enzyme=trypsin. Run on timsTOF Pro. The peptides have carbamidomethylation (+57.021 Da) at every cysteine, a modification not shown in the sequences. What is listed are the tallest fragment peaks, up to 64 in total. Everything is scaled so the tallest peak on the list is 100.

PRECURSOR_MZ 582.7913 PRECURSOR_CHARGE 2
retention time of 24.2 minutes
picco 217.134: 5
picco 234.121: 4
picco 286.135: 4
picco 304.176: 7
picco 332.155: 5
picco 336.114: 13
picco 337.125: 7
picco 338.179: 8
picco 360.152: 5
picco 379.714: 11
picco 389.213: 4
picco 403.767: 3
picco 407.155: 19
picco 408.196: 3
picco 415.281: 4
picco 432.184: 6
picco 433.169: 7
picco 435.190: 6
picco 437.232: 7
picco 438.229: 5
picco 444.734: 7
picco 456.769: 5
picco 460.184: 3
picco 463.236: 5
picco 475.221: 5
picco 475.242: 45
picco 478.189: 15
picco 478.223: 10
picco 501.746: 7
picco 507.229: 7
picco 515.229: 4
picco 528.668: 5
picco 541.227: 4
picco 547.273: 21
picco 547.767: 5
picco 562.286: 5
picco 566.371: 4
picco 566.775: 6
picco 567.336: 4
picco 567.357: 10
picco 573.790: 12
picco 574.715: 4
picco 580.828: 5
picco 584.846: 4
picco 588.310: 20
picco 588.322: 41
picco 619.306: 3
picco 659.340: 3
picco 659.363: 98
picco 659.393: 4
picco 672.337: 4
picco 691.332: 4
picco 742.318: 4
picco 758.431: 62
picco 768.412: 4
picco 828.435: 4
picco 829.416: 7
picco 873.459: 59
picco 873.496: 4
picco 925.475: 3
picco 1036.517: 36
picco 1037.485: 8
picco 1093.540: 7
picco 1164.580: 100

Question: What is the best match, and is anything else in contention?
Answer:
1. AGYDVAIHYR 0.99

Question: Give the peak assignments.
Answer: y2 338.179; y6++ 379.714; b4 407.155; y7++ 437.232; y3 475.242; y9++ 547.273; p-H2O++ 573.790; y4 588.322; y5 659.363; b7-H2O 672.337; y6 758.431; y7 873.459; y8 1036.517; y9 1093.540; p 1164.580

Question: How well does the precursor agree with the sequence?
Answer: Calculated m/z 582.7935 implies an error of -3.7 ppm.

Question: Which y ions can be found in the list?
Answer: y2, y3, y4, y5, y6, y7, y8 and y9.

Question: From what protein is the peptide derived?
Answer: SDR pteridine reductase (CCNA_00422, A0A0H3C5D6), residues 27 to 36.

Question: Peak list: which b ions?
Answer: b4.